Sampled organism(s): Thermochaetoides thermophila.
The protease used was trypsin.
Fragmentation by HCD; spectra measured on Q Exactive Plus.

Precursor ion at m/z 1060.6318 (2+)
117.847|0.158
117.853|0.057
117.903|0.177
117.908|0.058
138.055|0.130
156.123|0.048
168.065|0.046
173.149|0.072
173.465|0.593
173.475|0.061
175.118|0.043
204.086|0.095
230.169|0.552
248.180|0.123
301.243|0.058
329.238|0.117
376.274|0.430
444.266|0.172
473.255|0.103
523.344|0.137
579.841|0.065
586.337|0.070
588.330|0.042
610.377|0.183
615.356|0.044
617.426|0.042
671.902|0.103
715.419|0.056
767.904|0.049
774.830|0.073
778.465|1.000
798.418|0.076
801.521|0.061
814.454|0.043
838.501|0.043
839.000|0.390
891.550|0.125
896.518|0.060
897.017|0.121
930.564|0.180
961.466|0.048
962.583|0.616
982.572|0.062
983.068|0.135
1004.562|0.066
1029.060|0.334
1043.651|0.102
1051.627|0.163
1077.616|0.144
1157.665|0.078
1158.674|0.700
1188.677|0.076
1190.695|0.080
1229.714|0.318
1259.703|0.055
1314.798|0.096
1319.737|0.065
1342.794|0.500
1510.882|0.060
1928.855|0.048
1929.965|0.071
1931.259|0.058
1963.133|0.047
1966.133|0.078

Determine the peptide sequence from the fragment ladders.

Precursor: m/z 1060.6318; charge: 2+; neutral mass: 2119.249 Da.

Stepping through the y ions from the C-terminus, beginning from water plus a proton (19.018):
y1 376.274: +357.256 = K(+229.16)
y2 523.344: +147.070 = F
y3 610.377: +87.033 = S
y5 778.465: +168.088 = a mass that would fit A + P
y6 891.550: +113.085 = L/I
y7 962.583: +71.033 = A
y8 1077.616: +115.033 = D
y9 1190.695: +113.079 = L/I
y10 1319.737: +129.042 = E
Gap from the last y ion to MH+: 800.52 = a gap of unknown composition

Beginning at a proton (1.007), read the b ions from the N-terminus:
b1 329.238: +328.231 = V with the terminal +229.16
b2 444.266: +115.028 = D
b3 801.521: +357.255 = K(+229.16)
b4 930.564: +129.043 = E
b5 1043.651: +113.087 = L/I
b6 1158.674: +115.023 = D
b7 1229.714: +71.040 = A
b8 1342.794: +113.080 = L/I
b10 1510.882: +168.088 = a mass that would fit A + P
Beyond the last b ion, up to the whole peptide (MH+, less water): 591.36 = a gap of unknown composition

Partial sequence: [TMT6plex]-VDK[TMT6plex]ELDAL<gap 168.088>SFK[TMT6plex]. Read L as L or I.

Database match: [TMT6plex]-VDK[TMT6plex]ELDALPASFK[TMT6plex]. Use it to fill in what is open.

168.088 = PA (calculated 168.090)
Whole peptide: calculated 2119.250 Da, measured 2119.249.

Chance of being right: 99%
Peak labels: 230.169 (intact tag), 301.243 (a(1)), 329.238 (b(1)), 376.274 (y(1)), 444.266 (b(2)), 523.344 (y(2)), 579.841 (b(6)^2), 610.377 (y(3)), 615.356 (b(7)^2), 671.902 (b(8)^2), 715.419 (int. DK[TMT6plex]EL), 778.465 (y(5)), 801.521 (b(3)), 839.000 (y(11)^2), 891.550 (y(6)), 896.518 (y(12)^2), 897.017 (y(12)^2 13C), 930.564 (b(4)), 962.583 (y(7)), 1043.651 (b(5)), 1051.627 (precursor-18^2), 1077.616 (y(8)), 1158.674 (b(6)), 1190.695 (y(9)), 1229.714 (b(7)), 1314.798 (a(8)), 1319.737 (y(10)), 1342.794 (b(8)), 1510.882 (b(10))